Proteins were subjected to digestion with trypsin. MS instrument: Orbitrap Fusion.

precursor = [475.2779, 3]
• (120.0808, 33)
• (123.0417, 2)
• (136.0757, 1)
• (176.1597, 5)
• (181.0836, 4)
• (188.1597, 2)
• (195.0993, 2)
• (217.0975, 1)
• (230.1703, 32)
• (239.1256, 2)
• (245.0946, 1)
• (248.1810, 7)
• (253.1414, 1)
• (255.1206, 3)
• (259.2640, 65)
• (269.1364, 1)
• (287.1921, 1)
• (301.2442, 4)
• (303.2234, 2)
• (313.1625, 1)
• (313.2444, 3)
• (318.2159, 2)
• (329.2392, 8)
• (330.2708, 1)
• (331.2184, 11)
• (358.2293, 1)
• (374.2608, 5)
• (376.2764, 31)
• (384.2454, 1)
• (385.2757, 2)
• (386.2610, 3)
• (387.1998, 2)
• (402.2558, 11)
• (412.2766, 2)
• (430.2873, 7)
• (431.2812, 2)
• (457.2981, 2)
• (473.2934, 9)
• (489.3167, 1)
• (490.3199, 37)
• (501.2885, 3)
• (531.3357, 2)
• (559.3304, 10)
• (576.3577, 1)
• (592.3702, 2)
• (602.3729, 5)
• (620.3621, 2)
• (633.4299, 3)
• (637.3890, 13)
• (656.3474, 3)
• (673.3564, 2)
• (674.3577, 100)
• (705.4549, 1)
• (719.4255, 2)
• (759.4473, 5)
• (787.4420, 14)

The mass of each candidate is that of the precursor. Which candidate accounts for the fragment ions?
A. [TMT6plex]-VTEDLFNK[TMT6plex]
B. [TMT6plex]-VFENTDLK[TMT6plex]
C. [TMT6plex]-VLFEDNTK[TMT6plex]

(A)
Match counts for b and y ions: 8 for A, 2 for B and 2 for C.

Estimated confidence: confident, 99%
What each peak is: 120.08 [F immonium], 230.17 [cleaved tag], 301.24 [a1], 329.24 [b1], 376.28 [y1], 412.28 [b2-H2O], 430.29 [b2], 473.29 [y2-NH3], 490.32 [y2], 531.34 [a3], 559.33 [b3], 620.36 [y3-NH3], 637.39 [y3], 656.35 [b4-H2O], 674.36 [b4], 759.45 [a5], 787.44 [b5]